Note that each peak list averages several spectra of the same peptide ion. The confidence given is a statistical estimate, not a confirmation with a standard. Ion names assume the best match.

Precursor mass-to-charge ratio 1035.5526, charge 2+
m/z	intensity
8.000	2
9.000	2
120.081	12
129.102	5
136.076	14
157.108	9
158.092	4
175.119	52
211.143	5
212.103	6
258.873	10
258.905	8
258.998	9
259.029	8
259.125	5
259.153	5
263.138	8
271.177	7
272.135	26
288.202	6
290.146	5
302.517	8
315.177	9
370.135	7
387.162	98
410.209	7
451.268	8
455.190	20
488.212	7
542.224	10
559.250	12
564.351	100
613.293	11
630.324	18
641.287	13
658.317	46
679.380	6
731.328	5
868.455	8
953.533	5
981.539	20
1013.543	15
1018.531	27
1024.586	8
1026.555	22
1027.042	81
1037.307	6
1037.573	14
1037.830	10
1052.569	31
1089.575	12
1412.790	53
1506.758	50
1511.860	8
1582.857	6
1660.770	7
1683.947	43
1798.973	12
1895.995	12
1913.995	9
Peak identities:
* 175.12 = y(1)
* 288.20 = y(2)
* 451.27 = y(3)
* 564.35 = y(4)
* 679.38 = y(5)
* 1018.53 = y(8)
* 1089.58 = y(9)
* 1412.79 = y(12)
* 1511.86 = y(13)
* 1683.95 = y(15)
* 1798.97 = y(16)
* 1914.00 = y(17)
* 272.14 = b(2)
* 387.16 = b(3)
* 488.21 = b(4)
* 559.25 = b(5)
* 658.32 = b(6)
* 868.46 = b(8)
* 981.54 = b(9)
* 1052.57 = b(10)
* 1506.76 = b(14)
* 1896.00 = b(17)
* 157.11 = y(1)-H2O
* 158.09 = y(1)-NH3
* 271.18 = y(2)-NH3
* 370.14 = b(3)-NH3
* 542.22 = b(5)-NH3
* 641.29 = b(6)-NH3
* 630.32 = a(6)
* 953.53 = a(9)
* 1024.59 = a(10)
* 1026.56 = prec-H2O(2+)
* 1027.04 = prec-NH3(2+)
* 211.14 = int(PL)
* 212.10 = int(PN)
* 455.19 = int(PNQD)
* 731.33 = int(PNQDIY)
* 136.08 = Imm-Y
Rank 1: RDDTAVPLLAPNQDIYLR, probability 99%
Mods: none; Calculated mass: 2069.0906 Da; From protein: Protein HemX (hemX, P09127); Protein positions: 263-280; Residues the ladder does not order: P7-L8, P11-Q13

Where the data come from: The sample under study is from Escherichia coli. Method used for fragmentation: HCD.